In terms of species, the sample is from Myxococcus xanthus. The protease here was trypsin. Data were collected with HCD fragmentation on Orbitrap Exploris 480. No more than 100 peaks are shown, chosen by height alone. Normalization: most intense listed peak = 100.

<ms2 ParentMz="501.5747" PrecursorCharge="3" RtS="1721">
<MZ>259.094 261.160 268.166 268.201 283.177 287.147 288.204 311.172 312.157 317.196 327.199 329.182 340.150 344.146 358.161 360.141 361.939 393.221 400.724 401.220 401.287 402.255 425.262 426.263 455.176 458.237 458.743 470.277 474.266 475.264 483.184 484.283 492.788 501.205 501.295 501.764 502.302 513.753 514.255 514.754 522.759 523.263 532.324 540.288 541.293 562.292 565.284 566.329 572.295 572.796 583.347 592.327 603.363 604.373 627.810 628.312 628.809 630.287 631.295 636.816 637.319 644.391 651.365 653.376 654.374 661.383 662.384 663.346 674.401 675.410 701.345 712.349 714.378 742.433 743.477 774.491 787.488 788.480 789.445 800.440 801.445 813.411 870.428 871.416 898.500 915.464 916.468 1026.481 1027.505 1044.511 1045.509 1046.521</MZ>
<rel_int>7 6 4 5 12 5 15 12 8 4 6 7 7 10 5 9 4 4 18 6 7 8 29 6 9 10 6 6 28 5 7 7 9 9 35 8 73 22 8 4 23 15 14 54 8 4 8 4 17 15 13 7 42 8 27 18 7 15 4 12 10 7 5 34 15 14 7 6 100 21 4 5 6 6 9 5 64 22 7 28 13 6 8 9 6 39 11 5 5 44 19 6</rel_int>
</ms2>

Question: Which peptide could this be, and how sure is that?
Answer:
1) TEEVEDFIDHLR (99%)

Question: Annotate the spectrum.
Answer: y(2)+ at 288.20 | y(3)+ at 425.26 | y(4)+ at 540.29 | y(5)+ at 653.38 | y(6)+ at 800.44 | y(6)++ at 400.72 | y(7)+ at 915.46 | y(7)++ at 458.24 | y(8)+ at 1044.51 | y(8)++ at 522.76 | y(9)++ at 572.30 | y(10)++ at 636.82 | b(3)+ at 360.14 | y(8)-H2O++ at 513.75 | y(10)-H2O++ at 627.81 | EE internal at 259.09 | FI internal at 261.16 | EEV-H2O internal at 340.15 | VED internal at 344.15 | EEV internal at 358.16 | y(3)+ iso1 at 426.26 | y(7)++ iso1 at 458.74 | y(8)-H2O++ iso1 at 514.26 | y(8)-H2O++ iso2 at 514.75 | y(8)++ iso1 at 523.26 | y(4)+ iso1 at 541.29 | y(9)++ iso1 at 572.80 | y(10)-H2O++ iso1 at 628.31 | y(10)-H2O++ iso2 at 628.81 | y(10)++ iso1 at 637.32 | y(5)+ iso1 at 654.37 | y(6)+ iso1 at 801.45 | y(7)+ iso1 at 916.47 | y(8)+ iso1 at 1045.51 | y(8)+ iso2 at 1046.52
Probable second peptide in the scan: NTLAAMLIR, 2+, precursor 501.79. Ions: b(3)+ at 329.18 | y(3)+ at 401.29 | y(4)+ at 532.32 | y(5)+ at 603.36 | y(6)+ at 674.40 | y(7)+ at 787.49